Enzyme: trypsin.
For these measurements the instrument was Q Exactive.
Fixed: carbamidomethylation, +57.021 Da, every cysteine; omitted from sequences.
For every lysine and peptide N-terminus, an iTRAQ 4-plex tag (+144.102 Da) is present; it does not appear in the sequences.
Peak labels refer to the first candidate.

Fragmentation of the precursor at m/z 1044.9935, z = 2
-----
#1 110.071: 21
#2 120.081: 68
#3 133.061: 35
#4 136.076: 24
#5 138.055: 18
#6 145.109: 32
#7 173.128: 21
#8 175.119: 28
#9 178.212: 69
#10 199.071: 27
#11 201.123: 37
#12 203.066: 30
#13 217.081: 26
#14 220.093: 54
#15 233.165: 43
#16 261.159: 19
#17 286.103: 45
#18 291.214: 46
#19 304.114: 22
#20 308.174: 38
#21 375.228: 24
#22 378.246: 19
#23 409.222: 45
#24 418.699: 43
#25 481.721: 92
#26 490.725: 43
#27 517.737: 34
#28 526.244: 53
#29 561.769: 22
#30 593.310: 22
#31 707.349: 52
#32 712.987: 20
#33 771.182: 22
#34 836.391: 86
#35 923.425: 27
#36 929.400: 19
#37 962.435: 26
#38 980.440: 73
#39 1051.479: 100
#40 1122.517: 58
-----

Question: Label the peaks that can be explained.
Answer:
m/z 133.061: y1
m/z 220.093: y2
m/z 308.174: b1
m/z 409.222: b2
m/z 593.310: b4
m/z 707.349: b5
m/z 836.391: b6
m/z 923.425: b7
m/z 980.440: b8
m/z 1051.479: b9
m/z 1122.517: b10
m/z 203.066: y2-17
m/z 962.435: b8-18
m/z 173.128: int(SL-28)
m/z 199.071: int(ES-18)
m/z 201.123: int(SL)
m/z 217.081: int(ES)
m/z 233.165: int(LF-28)
m/z 261.159: int(LF)
m/z 286.103: int(SES-18)
m/z 304.114: int(SES)
m/z 120.081: F immonium
m/z 136.076: Y immonium
m/z 145.109: cleaved tag

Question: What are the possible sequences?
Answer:
* YTPSNESGAAASESLFISN (prob. 99%)

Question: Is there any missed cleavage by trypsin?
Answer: Count: 0.

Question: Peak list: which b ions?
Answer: b1, b2, b4, b5, b6, b7, b8, b9 and b10.